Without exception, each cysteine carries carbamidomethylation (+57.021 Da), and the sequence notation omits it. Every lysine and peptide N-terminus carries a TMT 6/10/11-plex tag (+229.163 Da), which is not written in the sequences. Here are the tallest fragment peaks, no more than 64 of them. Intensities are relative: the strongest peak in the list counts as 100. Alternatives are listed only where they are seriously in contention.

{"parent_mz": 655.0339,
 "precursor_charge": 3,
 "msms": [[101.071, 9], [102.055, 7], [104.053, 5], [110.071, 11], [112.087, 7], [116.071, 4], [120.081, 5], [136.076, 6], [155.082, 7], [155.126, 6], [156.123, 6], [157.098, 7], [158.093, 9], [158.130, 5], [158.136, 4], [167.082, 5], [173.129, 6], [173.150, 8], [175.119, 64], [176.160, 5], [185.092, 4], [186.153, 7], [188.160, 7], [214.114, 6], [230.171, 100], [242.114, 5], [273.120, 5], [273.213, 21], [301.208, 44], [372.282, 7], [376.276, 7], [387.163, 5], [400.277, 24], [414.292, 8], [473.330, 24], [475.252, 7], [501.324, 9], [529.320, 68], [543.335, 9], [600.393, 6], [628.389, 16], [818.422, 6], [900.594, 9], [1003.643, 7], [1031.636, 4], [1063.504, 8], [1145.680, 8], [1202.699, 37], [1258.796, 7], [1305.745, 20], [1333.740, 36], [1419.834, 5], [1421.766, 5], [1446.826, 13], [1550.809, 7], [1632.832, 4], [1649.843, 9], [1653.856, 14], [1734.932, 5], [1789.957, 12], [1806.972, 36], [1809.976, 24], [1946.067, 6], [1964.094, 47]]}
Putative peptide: AIEKMNGMLLNDR [0.99]
Modifications: only the fixed ones; Elemental formula: C78[13C]8H149N21[15N]2O24S2; Explained intensity: 48%; Cleavages seen: 10 of 12; Neutral mass: 1962.080 Da
Fragment assignments:
* 102.055 = Imm-E
* 104.053 = Imm-M
* 112.087 = Imm-R-NH3
* 158.093 = y1-NH3
* 175.119 = y1
* 230.171 = tag ion
* 273.120 = y2-NH3
* 273.213 = a1
* 301.208 = b1
* 387.163 = y3-NH3
* 414.292 = b2
* 543.335 = b3
* 600.393 = int(IEK)
* 818.422 = y7
* 900.594 = b4
* 1003.643 = a5
* 1031.636 = b5
* 1063.504 = y9
* 1145.680 = b6
* 1202.699 = b7
* 1305.745 = a8
* 1333.740 = b8
* 1446.826 = b9

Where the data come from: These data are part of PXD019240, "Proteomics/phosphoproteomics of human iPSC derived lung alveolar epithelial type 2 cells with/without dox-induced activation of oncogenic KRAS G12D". Sample organism: Homo sapiens. Experimental condition: strain: iPSC line with NKX2-1 GFP and SFTPC tdTomato reporters; material: iPSC-derived alveolar epithelial type 2 cells; genotype: doxycycline-inducible KRAS G12D in AAVS1; extract: whole proteome; tmt mix: doxycycline vs vehicle. Digestion: trypsin. Spectra from Q Exactive HF-X. The software merged each recognised isotope cluster into one peak at charge 1.